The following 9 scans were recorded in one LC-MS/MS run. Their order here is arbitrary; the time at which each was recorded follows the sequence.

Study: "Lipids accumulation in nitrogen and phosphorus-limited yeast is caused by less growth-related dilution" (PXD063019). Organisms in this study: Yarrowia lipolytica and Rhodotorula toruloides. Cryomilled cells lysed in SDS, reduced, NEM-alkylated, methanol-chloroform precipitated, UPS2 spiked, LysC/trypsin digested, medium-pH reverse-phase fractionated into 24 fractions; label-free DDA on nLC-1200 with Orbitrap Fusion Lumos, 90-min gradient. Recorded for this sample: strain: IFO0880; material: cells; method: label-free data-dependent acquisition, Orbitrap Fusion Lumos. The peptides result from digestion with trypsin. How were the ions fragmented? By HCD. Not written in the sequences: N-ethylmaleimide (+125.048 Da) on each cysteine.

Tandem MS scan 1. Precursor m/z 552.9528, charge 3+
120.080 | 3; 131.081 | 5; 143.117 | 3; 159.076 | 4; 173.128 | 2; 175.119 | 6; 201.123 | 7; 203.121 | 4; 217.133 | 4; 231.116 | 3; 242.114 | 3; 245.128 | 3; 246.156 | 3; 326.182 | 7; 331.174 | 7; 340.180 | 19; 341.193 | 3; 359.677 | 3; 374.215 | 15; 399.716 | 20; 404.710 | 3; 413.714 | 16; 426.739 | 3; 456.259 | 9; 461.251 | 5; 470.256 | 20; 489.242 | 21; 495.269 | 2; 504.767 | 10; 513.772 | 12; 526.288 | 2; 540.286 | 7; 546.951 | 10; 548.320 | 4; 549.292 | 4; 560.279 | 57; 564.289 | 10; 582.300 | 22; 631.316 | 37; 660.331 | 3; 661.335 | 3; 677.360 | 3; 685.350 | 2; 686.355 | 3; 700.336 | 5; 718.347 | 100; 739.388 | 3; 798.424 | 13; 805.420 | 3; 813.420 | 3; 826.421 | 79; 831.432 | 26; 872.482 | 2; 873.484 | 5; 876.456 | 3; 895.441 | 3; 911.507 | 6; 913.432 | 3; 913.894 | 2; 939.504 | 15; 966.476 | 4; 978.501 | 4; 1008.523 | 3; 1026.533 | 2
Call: SPRPGSPFLSAADQAR (99%)
Fragment ions:
120.080 | 3 = immonium F; 131.081 | 5 = int. SA-CO; 143.117 | 3 = unassigned; 159.076 | 4 = int. SA; 173.128 | 2 = int. LS-CO; 175.119 | 6 = y1; 201.123 | 7 = int. LS; 203.121 | 4 = unassigned; 217.133 | 4 = int. PF-CO; 231.116 | 3 = unassigned; 242.114 | 3 = int. PGS; 245.128 | 3 = int. PF; 246.156 | 3 = y2; 326.182 | 7 = unassigned; 331.174 | 7 = b7-H2O 2+; 340.180 | 19 = b7 2+; 341.193 | 3 = b3; 359.677 | 3 = y7 2+; 374.215 | 15 = y3; 399.716 | 20 = unassigned; 404.710 | 3 = b8-H2O 2+; 413.714 | 16 = b8 2+; 426.739 | 3 = unassigned; 456.259 | 9 = unassigned; 461.251 | 5 = b9-H2O 2+; 470.256 | 20 = b9 2+; 489.242 | 21 = y4; 495.269 | 2 = b5; 504.767 | 10 = b10-H2O 2+; 513.772 | 12 = b10 2+; 526.288 | 2 = unassigned; 540.286 | 7 = b11-H2O 2+; 546.951 | 10 = precursor-H2O 3+; 548.320 | 4 = unassigned; 549.292 | 4 = b11 2+; 560.279 | 57 = y5; 564.289 | 10 = b6-H2O; 582.300 | 22 = b6; 631.316 | 37 = y6; 660.331 | 3 = unassigned; 661.335 | 3 = b7-H2O; 677.360 | 3 = unassigned; 685.350 | 2 = unassigned; 686.355 | 3 = unassigned; 700.336 | 5 = y7-H2O; 718.347 | 100 = y7; 739.388 | 3 = unassigned; 798.424 | 13 = a8; 805.420 | 3 = unassigned; 813.420 | 3 = y8-H2O; 826.421 | 79 = b8; 831.432 | 26 = y8; 872.482 | 2 = unassigned; 873.484 | 5 = unassigned; 876.456 | 3 = unassigned; 895.441 | 3 = unassigned; 911.507 | 6 = a9; 913.432 | 3 = unassigned; 913.894 | 2 = unassigned; 939.504 | 15 = b9; 966.476 | 4 = unassigned; 978.501 | 4 = y9; 1008.523 | 3 = b10-H2O; 1026.533 | 2 = b10
Eluted at 42.5 min

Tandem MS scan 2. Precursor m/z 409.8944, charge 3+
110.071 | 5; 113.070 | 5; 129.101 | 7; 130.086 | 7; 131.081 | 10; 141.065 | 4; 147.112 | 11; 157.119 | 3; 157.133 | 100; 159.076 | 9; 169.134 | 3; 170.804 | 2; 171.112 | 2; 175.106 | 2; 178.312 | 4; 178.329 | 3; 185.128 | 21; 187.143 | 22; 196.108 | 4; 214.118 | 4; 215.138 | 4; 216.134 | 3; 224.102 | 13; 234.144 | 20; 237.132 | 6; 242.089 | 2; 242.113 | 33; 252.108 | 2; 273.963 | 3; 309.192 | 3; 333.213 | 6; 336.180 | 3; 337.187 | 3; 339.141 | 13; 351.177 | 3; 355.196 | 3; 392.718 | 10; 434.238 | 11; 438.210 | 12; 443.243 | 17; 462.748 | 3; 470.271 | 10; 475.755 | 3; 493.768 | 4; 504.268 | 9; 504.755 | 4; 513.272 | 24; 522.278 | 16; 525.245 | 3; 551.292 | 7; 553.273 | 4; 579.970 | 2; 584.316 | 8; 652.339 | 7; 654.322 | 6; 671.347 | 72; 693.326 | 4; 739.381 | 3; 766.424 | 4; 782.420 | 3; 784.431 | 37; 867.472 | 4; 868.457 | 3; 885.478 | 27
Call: ALGTTLSNHVSK (99%)
Fragment ions:
110.071 | 5 = immonium H; 113.070 | 5 = unassigned; 129.101 | 7 = y1-H2O; 130.086 | 7 = y1-NH3; 131.081 | 10 = int. GT-CO; 141.065 | 4 = int. GT-H2O; 147.112 | 11 = y1; 157.119 | 3 = unassigned; 157.133 | 100 = a2; 159.076 | 9 = int. GT; 169.134 | 3 = unassigned; 170.804 | 2 = unassigned; 171.112 | 2 = int. LG; 175.106 | 2 = unassigned; 178.312 | 4 = unassigned; 178.329 | 3 = unassigned; 185.128 | 21 = b2; 187.143 | 22 = int. TL-CO; 196.108 | 4 = unassigned; 214.118 | 4 = unassigned; 215.138 | 4 = int. TL; 216.134 | 3 = y2-H2O; 224.102 | 13 = unassigned; 234.144 | 20 = y2; 237.132 | 6 = int. HV; 242.089 | 2 = unassigned; 242.113 | 33 = unassigned; 252.108 | 2 = int. NH; 273.963 | 3 = unassigned; 309.192 | 3 = unassigned; 333.213 | 6 = y3; 336.180 | 3 = y6 2+; 337.187 | 3 = unassigned; 339.141 | 13 = int. SNH; 351.177 | 3 = int. NHV; 355.196 | 3 = unassigned; 392.718 | 10 = y7 2+; 434.238 | 11 = y8-H2O 2+; 438.210 | 12 = int. SNHV; 443.243 | 17 = y8 2+; 462.748 | 3 = unassigned; 470.271 | 10 = y4; 475.755 | 3 = unassigned; 493.768 | 4 = y9 2+; 504.268 | 9 = unassigned; 504.755 | 4 = unassigned; 513.272 | 24 = y10-H2O 2+; 522.278 | 16 = y10 2+; 525.245 | 3 = unassigned; 551.292 | 7 = unassigned; 553.273 | 4 = unassigned; 579.970 | 2 = unassigned; 584.316 | 8 = y5; 652.339 | 7 = unassigned; 654.322 | 6 = y6-NH3; 671.347 | 72 = y6; 693.326 | 4 = unassigned; 739.381 | 3 = unassigned; 766.424 | 4 = y7-H2O; 782.420 | 3 = unassigned; 784.431 | 37 = y7; 867.472 | 4 = y8-H2O; 868.457 | 3 = y8-NH3; 885.478 | 27 = y8
Eluted at 27.8 min

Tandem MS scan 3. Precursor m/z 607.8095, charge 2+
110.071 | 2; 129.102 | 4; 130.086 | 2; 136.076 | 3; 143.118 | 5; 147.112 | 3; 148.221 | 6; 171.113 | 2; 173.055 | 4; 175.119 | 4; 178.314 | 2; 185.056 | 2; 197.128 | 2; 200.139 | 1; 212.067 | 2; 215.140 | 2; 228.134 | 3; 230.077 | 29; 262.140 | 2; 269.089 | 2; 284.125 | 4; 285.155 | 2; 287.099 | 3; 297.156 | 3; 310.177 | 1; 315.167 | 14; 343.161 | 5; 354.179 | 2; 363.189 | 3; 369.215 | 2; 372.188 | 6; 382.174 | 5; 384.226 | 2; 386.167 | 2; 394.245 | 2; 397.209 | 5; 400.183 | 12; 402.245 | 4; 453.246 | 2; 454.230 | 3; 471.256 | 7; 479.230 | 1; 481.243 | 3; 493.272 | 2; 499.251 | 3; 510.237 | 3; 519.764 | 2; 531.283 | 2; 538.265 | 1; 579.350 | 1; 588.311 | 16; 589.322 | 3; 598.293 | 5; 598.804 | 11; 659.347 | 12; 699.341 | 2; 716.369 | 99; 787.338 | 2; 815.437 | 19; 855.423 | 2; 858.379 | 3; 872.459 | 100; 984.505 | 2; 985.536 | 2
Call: DGGIGVGAGENLR (99%)
Fragment ions:
110.071 | 2 = unassigned; 129.102 | 4 = unassigned; 130.086 | 2 = unassigned; 136.076 | 3 = unassigned; 143.118 | 5 = int. GI-CO; 147.112 | 3 = unassigned; 148.221 | 6 = unassigned; 171.113 | 2 = int. GI; 173.055 | 4 = b2; 175.119 | 4 = y1; 178.314 | 2 = unassigned; 185.056 | 2 = unassigned; 197.128 | 2 = unassigned; 200.139 | 1 = int. NL-CO; 212.067 | 2 = b3-H2O; 215.140 | 2 = unassigned; 228.134 | 3 = int. NL; 230.077 | 29 = b3; 262.140 | 2 = unassigned; 269.089 | 2 = unassigned; 284.125 | 4 = unassigned; 285.155 | 2 = int. GGIG; 287.099 | 3 = unassigned; 297.156 | 3 = unassigned; 310.177 | 1 = unassigned; 315.167 | 14 = a4; 343.161 | 5 = b4; 354.179 | 2 = unassigned; 363.189 | 3 = unassigned; 369.215 | 2 = unassigned; 372.188 | 6 = a5; 382.174 | 5 = b5-H2O; 384.226 | 2 = unassigned; 386.167 | 2 = unassigned; 394.245 | 2 = unassigned; 397.209 | 5 = unassigned; 400.183 | 12 = b5; 402.245 | 4 = y3; 453.246 | 2 = unassigned; 454.230 | 3 = unassigned; 471.256 | 7 = a6; 479.230 | 1 = unassigned; 481.243 | 3 = b6-H2O; 493.272 | 2 = y10 2+; 499.251 | 3 = b6; 510.237 | 3 = unassigned; 519.764 | 2 = unassigned; 531.283 | 2 = y4; 538.265 | 1 = b7-H2O; 579.350 | 1 = unassigned; 588.311 | 16 = y5; 589.322 | 3 = unassigned; 598.293 | 5 = unassigned; 598.804 | 11 = precursor-H2O 2+; 659.347 | 12 = y6; 699.341 | 2 = y7-NH3; 716.369 | 99 = y7; 787.338 | 2 = unassigned; 815.437 | 19 = y8; 855.423 | 2 = unassigned; 858.379 | 3 = unassigned; 872.459 | 100 = y9; 984.505 | 2 = unassigned; 985.536 | 2 = y10
Eluted at 41.6 min

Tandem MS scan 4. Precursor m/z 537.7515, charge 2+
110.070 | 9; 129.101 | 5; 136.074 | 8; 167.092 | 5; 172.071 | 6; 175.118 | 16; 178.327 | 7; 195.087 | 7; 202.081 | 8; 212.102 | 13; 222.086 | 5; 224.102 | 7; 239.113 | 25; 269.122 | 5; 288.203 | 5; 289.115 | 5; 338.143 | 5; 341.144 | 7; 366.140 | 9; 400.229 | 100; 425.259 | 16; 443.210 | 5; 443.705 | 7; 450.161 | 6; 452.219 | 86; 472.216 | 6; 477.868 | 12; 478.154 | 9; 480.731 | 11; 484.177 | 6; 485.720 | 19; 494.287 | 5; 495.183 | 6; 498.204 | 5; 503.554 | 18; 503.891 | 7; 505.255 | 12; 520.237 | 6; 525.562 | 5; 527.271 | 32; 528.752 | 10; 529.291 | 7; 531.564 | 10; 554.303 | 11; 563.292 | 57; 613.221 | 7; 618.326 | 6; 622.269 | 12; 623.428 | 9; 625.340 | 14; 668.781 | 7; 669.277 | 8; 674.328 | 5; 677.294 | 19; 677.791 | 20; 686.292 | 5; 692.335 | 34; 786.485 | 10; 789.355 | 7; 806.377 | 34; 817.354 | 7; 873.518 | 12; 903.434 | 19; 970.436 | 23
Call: NGPNEYPGAR (99%)
Fragment ions:
110.070 | 9 = unassigned; 129.101 | 5 = unassigned; 136.074 | 8 = immonium Y; 167.092 | 5 = unassigned; 172.071 | 6 = b2; 175.118 | 16 = y1; 178.327 | 7 = unassigned; 195.087 | 7 = unassigned; 202.081 | 8 = unassigned; 212.102 | 13 = int. PN; 222.086 | 5 = unassigned; 224.102 | 7 = unassigned; 239.113 | 25 = unassigned; 269.122 | 5 = b3; 288.203 | 5 = unassigned; 289.115 | 5 = unassigned; 338.143 | 5 = unassigned; 341.144 | 7 = int. PNE; 366.140 | 9 = b4-NH3; 400.229 | 100 = y4; 425.259 | 16 = unassigned; 443.210 | 5 = y8-H2O 2+; 443.705 | 7 = y8-NH3 2+; 450.161 | 6 = unassigned; 452.219 | 86 = y8 2+; 472.216 | 6 = y9-NH3 2+; 477.868 | 12 = unassigned; 478.154 | 9 = unassigned; 480.731 | 11 = y9 2+; 484.177 | 6 = unassigned; 485.720 | 19 = unassigned; 494.287 | 5 = unassigned; 495.183 | 6 = b5-NH3; 498.204 | 5 = unassigned; 503.554 | 18 = unassigned; 503.891 | 7 = unassigned; 505.255 | 12 = unassigned; 520.237 | 6 = unassigned; 525.562 | 5 = unassigned; 527.271 | 32 = unassigned; 528.752 | 10 = unassigned; 529.291 | 7 = unassigned; 531.564 | 10 = unassigned; 554.303 | 11 = unassigned; 563.292 | 57 = y5; 613.221 | 7 = unassigned; 618.326 | 6 = unassigned; 622.269 | 12 = unassigned; 623.428 | 9 = unassigned; 625.340 | 14 = unassigned; 668.781 | 7 = unassigned; 669.277 | 8 = unassigned; 674.328 | 5 = y6-H2O; 677.294 | 19 = unassigned; 677.791 | 20 = unassigned; 686.292 | 5 = unassigned; 692.335 | 34 = y6; 786.485 | 10 = unassigned; 789.355 | 7 = y7-NH3; 806.377 | 34 = y7; 817.354 | 7 = unassigned; 873.518 | 12 = unassigned; 903.434 | 19 = y8; 970.436 | 23 = unassigned
Eluted at 18.9 min

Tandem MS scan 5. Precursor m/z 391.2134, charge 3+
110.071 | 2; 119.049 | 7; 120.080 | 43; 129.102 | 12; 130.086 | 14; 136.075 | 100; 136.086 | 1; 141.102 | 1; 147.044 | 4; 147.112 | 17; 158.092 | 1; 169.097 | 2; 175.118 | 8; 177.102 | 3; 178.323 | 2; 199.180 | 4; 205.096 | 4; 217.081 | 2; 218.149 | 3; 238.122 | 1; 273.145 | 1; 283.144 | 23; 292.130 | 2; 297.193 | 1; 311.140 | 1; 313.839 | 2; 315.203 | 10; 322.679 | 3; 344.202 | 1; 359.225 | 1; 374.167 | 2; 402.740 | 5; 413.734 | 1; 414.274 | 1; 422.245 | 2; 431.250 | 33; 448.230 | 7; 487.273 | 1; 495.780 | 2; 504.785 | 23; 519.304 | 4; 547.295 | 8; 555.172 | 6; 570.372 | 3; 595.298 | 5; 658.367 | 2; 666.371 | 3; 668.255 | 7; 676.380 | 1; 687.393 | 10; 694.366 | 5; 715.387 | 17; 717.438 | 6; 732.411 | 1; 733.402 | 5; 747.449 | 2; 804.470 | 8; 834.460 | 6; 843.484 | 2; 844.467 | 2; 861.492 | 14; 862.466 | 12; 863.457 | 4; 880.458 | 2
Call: YFGSFRVPAK (99%)
Fragment ions:
110.071 | 2 = unassigned; 119.049 | 7 = unassigned; 120.080 | 43 = immonium F; 129.102 | 12 = y1-H2O; 130.086 | 14 = y1-NH3; 136.075 | 100 = immonium Y; 136.086 | 1 = unassigned; 141.102 | 1 = int. PA-CO; 147.044 | 4 = unassigned; 147.112 | 17 = y1; 158.092 | 1 = unassigned; 169.097 | 2 = int. PA; 175.118 | 8 = unassigned; 177.102 | 3 = int. FG-CO; 178.323 | 2 = unassigned; 199.180 | 4 = unassigned; 205.096 | 4 = int. FG; 217.081 | 2 = unassigned; 218.149 | 3 = y2; 238.122 | 1 = unassigned; 273.145 | 1 = unassigned; 283.144 | 23 = a2; 292.130 | 2 = int. FGS; 297.193 | 1 = y3-H2O; 311.140 | 1 = b2; 313.839 | 2 = unassigned; 315.203 | 10 = y3; 322.679 | 3 = unassigned; 344.202 | 1 = unassigned; 359.225 | 1 = y6 2+; 374.167 | 2 = unassigned; 402.740 | 5 = y7 2+; 413.734 | 1 = unassigned; 414.274 | 1 = y4; 422.245 | 2 = y8-H2O 2+; 431.250 | 33 = y8 2+; 448.230 | 7 = int. GSFR; 487.273 | 1 = unassigned; 495.780 | 2 = y9-H2O 2+; 504.785 | 23 = y9 2+; 519.304 | 4 = unassigned; 547.295 | 8 = unassigned; 555.172 | 6 = unassigned; 570.372 | 3 = y5; 595.298 | 5 = unassigned; 658.367 | 2 = unassigned; 666.371 | 3 = unassigned; 668.255 | 7 = unassigned; 676.380 | 1 = unassigned; 687.393 | 10 = unassigned; 694.366 | 5 = unassigned; 715.387 | 17 = unassigned; 717.438 | 6 = y6; 732.411 | 1 = unassigned; 733.402 | 5 = unassigned; 747.449 | 2 = unassigned; 804.470 | 8 = y7; 834.460 | 6 = unassigned; 843.484 | 2 = y8-H2O; 844.467 | 2 = y8-NH3; 861.492 | 14 = y8; 862.466 | 12 = unassigned; 863.457 | 4 = unassigned; 880.458 | 2 = unassigned
Eluted at 46.3 min

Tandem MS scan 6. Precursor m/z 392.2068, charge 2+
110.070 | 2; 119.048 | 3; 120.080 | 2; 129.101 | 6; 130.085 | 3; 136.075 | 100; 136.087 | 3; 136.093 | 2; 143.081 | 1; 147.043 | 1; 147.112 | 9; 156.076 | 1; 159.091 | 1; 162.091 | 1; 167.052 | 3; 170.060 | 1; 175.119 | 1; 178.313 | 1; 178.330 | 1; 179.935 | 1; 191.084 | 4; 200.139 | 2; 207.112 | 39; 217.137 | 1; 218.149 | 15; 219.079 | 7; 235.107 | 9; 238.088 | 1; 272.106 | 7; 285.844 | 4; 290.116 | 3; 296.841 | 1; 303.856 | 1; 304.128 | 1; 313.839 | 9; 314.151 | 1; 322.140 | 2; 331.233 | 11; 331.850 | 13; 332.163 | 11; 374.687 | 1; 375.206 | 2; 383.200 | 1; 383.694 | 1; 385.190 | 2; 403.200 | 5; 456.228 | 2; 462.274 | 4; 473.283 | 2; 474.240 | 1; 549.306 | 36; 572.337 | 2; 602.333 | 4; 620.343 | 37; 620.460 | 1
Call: YASMLAK (99%)
Fragment ions:
110.070 | 2 = unassigned; 119.048 | 3 = unassigned; 120.080 | 2 = unassigned; 129.101 | 6 = y1-H2O; 130.085 | 3 = y1-NH3; 136.075 | 100 = immonium Y; 136.087 | 3 = unassigned; 136.093 | 2 = unassigned; 143.081 | 1 = unassigned; 147.043 | 1 = unassigned; 147.112 | 9 = y1; 156.076 | 1 = unassigned; 159.091 | 1 = unassigned; 162.091 | 1 = unassigned; 167.052 | 3 = unassigned; 170.060 | 1 = unassigned; 175.119 | 1 = unassigned; 178.313 | 1 = unassigned; 178.330 | 1 = unassigned; 179.935 | 1 = unassigned; 191.084 | 4 = int. SM-CO; 200.139 | 2 = y2-H2O; 207.112 | 39 = a2; 217.137 | 1 = unassigned; 218.149 | 15 = y2; 219.079 | 7 = int. SM; 235.107 | 9 = b2; 238.088 | 1 = unassigned; 272.106 | 7 = int. ASM-H2O; 285.844 | 4 = unassigned; 290.116 | 3 = int. ASM; 296.841 | 1 = unassigned; 303.856 | 1 = unassigned; 304.128 | 1 = b3-H2O; 313.839 | 9 = unassigned; 314.151 | 1 = int. SML-H2O; 322.140 | 2 = b3; 331.233 | 11 = y3; 331.850 | 13 = unassigned; 332.163 | 11 = int. SML; 374.687 | 1 = unassigned; 375.206 | 2 = unassigned; 383.200 | 1 = precursor-H2O 2+; 383.694 | 1 = precursor-NH3 2+; 385.190 | 2 = unassigned; 403.200 | 5 = int. ASML; 456.228 | 2 = unassigned; 462.274 | 4 = y4; 473.283 | 2 = unassigned; 474.240 | 1 = unassigned; 549.306 | 36 = y5; 572.337 | 2 = unassigned; 602.333 | 4 = y6-H2O; 620.343 | 37 = y6; 620.460 | 1 = unassigned
Eluted at 29.5 min

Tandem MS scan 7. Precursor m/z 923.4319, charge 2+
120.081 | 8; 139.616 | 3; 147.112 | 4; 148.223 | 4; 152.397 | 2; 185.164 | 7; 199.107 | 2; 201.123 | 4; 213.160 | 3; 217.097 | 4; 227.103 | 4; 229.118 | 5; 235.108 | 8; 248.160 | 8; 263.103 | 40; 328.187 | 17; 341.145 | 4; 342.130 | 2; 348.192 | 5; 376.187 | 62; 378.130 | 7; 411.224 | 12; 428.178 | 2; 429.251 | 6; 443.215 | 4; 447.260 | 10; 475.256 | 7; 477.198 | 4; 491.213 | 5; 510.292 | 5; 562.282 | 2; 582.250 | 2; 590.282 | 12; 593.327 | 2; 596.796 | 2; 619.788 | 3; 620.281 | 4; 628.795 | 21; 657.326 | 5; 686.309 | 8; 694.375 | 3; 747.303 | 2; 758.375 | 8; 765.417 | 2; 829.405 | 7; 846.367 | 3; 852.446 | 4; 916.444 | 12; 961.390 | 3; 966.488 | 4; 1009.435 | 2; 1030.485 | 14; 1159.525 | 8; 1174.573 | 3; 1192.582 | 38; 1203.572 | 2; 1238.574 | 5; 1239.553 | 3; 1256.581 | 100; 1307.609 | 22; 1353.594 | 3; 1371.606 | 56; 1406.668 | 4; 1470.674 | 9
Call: FDLVDPENSATM(ox)VYTK (99%)
Fragment ions:
120.081 | 8 = immonium F; 139.616 | 3 = unassigned; 147.112 | 4 = y1; 148.223 | 4 = unassigned; 152.397 | 2 = unassigned; 185.164 | 7 = int. LV-CO; 199.107 | 2 = int. PE-CO; 201.123 | 4 = int. DL-CO; 213.160 | 3 = int. LV; 217.097 | 4 = unassigned; 227.103 | 4 = int. PE; 229.118 | 5 = int. DL; 235.108 | 8 = a2; 248.160 | 8 = y2; 263.103 | 40 = b2; 328.187 | 17 = int. DLV; 341.145 | 4 = int. PEN; 342.130 | 2 = int. DPE; 348.192 | 5 = a3; 376.187 | 62 = b3; 378.130 | 7 = unassigned; 411.224 | 12 = y3; 428.178 | 2 = int. PENS; 429.251 | 6 = unassigned; 443.215 | 4 = int. DLVD; 447.260 | 10 = a4; 475.256 | 7 = b4; 477.198 | 4 = unassigned; 491.213 | 5 = unassigned; 510.292 | 5 = y4; 562.282 | 2 = unassigned; 582.250 | 2 = unassigned; 590.282 | 12 = b5; 593.327 | 2 = y5-CH4SO; 596.796 | 2 = y11-CH4SO 2+; 619.788 | 3 = y11-H2O 2+; 620.281 | 4 = y11-NH3 2+; 628.795 | 21 = y11 2+; 657.326 | 5 = y5; 686.309 | 8 = y12 2+; 694.375 | 3 = y6-CH4SO; 747.303 | 2 = unassigned; 758.375 | 8 = y6; 765.417 | 2 = y7-CH4SO; 829.405 | 7 = y7; 846.367 | 3 = unassigned; 852.446 | 4 = y8-CH4SO; 916.444 | 12 = y8; 961.390 | 3 = unassigned; 966.488 | 4 = y9-CH4SO; 1009.435 | 2 = unassigned; 1030.485 | 14 = y9; 1159.525 | 8 = y10; 1174.573 | 3 = unassigned; 1192.582 | 38 = y11-CH4SO; 1203.572 | 2 = unassigned; 1238.574 | 5 = y11-H2O; 1239.553 | 3 = y11-NH3; 1256.581 | 100 = y11; 1307.609 | 22 = y12-CH4SO; 1353.594 | 3 = y12-H2O; 1371.606 | 56 = y12; 1406.668 | 4 = unassigned; 1470.674 | 9 = y13
Eluted at 63.6 min

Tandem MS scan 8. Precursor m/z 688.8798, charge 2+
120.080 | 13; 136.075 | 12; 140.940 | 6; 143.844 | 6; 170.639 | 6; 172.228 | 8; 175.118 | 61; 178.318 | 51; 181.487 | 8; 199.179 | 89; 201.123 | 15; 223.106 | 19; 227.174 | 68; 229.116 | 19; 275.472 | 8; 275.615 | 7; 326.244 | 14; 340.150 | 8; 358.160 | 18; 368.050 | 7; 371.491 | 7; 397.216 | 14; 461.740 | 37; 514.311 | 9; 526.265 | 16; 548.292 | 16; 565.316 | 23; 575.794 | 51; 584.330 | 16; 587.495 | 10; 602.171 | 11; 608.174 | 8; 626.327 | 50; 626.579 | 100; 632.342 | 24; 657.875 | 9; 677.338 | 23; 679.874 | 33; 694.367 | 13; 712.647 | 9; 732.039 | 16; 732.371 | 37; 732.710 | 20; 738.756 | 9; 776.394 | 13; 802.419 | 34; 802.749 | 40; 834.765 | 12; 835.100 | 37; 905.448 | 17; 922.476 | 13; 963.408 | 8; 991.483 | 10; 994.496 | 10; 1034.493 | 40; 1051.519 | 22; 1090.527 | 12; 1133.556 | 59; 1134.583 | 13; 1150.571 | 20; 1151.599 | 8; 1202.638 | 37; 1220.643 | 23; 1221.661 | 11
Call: LIVEEVESFRR (99%)
Fragment ions:
120.080 | 13 = immonium F; 136.075 | 12 = unassigned; 140.940 | 6 = unassigned; 143.844 | 6 = unassigned; 170.639 | 6 = unassigned; 172.228 | 8 = unassigned; 175.118 | 61 = y1; 178.318 | 51 = unassigned; 181.487 | 8 = unassigned; 199.179 | 89 = a2; 201.123 | 15 = int. VE-CO; 223.106 | 19 = unassigned; 227.174 | 68 = b2; 229.116 | 19 = int. VE; 275.472 | 8 = unassigned; 275.615 | 7 = unassigned; 326.244 | 14 = b3; 340.150 | 8 = int. VEE-H2O; 358.160 | 18 = int. VEE; 368.050 | 7 = unassigned; 371.491 | 7 = unassigned; 397.216 | 14 = y6 2+; 461.740 | 37 = y7 2+; 514.311 | 9 = unassigned; 526.265 | 16 = y8 2+; 548.292 | 16 = y4-NH3; 565.316 | 23 = y4; 575.794 | 51 = y9 2+; 584.330 | 16 = b5; 587.495 | 10 = unassigned; 602.171 | 11 = unassigned; 608.174 | 8 = unassigned; 626.327 | 50 = unassigned; 626.579 | 100 = unassigned; 632.342 | 24 = y10 2+; 657.875 | 9 = unassigned; 677.338 | 23 = y5-NH3; 679.874 | 33 = precursor-H2O 2+; 694.367 | 13 = y5; 712.647 | 9 = unassigned; 732.039 | 16 = unassigned; 732.371 | 37 = unassigned; 732.710 | 20 = unassigned; 738.756 | 9 = unassigned; 776.394 | 13 = y6-NH3; 802.419 | 34 = unassigned; 802.749 | 40 = unassigned; 834.765 | 12 = unassigned; 835.100 | 37 = unassigned; 905.448 | 17 = y7-NH3; 922.476 | 13 = y7; 963.408 | 8 = unassigned; 991.483 | 10 = unassigned; 994.496 | 10 = unassigned; 1034.493 | 40 = y8-NH3; 1051.519 | 22 = y8; 1090.527 | 12 = unassigned; 1133.556 | 59 = y9-NH3; 1134.583 | 13 = unassigned; 1150.571 | 20 = y9; 1151.599 | 8 = unassigned; 1202.638 | 37 = b10; 1220.643 | 23 = unassigned; 1221.661 | 11 = unassigned
Eluted at 56.2 min

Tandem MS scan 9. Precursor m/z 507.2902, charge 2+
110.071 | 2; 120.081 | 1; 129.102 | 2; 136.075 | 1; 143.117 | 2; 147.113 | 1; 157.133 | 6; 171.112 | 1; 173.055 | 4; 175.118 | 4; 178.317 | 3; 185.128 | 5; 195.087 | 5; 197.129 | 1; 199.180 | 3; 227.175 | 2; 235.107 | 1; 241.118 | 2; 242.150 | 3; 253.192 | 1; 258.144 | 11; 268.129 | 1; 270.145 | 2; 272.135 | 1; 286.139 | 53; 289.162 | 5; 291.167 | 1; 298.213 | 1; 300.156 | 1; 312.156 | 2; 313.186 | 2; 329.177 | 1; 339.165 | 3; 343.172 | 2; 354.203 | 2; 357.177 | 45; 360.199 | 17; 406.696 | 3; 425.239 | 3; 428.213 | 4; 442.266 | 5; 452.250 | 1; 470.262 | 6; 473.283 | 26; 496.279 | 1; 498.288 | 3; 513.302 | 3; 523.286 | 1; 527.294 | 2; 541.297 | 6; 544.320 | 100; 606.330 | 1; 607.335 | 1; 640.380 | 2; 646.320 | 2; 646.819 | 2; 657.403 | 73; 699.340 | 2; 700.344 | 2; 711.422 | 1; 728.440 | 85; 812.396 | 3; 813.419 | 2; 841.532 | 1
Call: DGLAIALANR (99%)
Fragment ions:
110.071 | 2 = unassigned; 120.081 | 1 = unassigned; 129.102 | 2 = unassigned; 136.075 | 1 = unassigned; 143.117 | 2 = int. GL-CO; 147.113 | 1 = unassigned; 157.133 | 6 = int. LA-CO; 171.112 | 1 = int. GL; 173.055 | 4 = b2; 175.118 | 4 = y1; 178.317 | 3 = unassigned; 185.128 | 5 = int. LA; 195.087 | 5 = unassigned; 197.129 | 1 = unassigned; 199.180 | 3 = unassigned; 227.175 | 2 = unassigned; 235.107 | 1 = unassigned; 241.118 | 2 = unassigned; 242.150 | 3 = int. GLA; 253.192 | 1 = unassigned; 258.144 | 11 = a3; 268.129 | 1 = b3-H2O; 270.145 | 2 = unassigned; 272.135 | 1 = y2-NH3; 286.139 | 53 = b3; 289.162 | 5 = y2; 291.167 | 1 = unassigned; 298.213 | 1 = int. LAI; 300.156 | 1 = unassigned; 312.156 | 2 = unassigned; 313.186 | 2 = unassigned; 329.177 | 1 = unassigned; 339.165 | 3 = b4-H2O; 343.172 | 2 = y3-NH3; 354.203 | 2 = unassigned; 357.177 | 45 = b4; 360.199 | 17 = y3; 406.696 | 3 = unassigned; 425.239 | 3 = unassigned; 428.213 | 4 = unassigned; 442.266 | 5 = a5; 452.250 | 1 = b5-H2O; 470.262 | 6 = b5; 473.283 | 26 = y4; 496.279 | 1 = unassigned; 498.288 | 3 = precursor-H2O 2+; 513.302 | 3 = a6; 523.286 | 1 = b6-H2O; 527.294 | 2 = y5-NH3; 541.297 | 6 = b6; 544.320 | 100 = y5; 606.330 | 1 = unassigned; 607.335 | 1 = unassigned; 640.380 | 2 = y6-NH3; 646.320 | 2 = unassigned; 646.819 | 2 = unassigned; 657.403 | 73 = y6; 699.340 | 2 = unassigned; 700.344 | 2 = unassigned; 711.422 | 1 = unassigned; 728.440 | 85 = y7; 812.396 | 3 = unassigned; 813.419 | 2 = unassigned; 841.532 | 1 = y8
Eluted at 57.3 min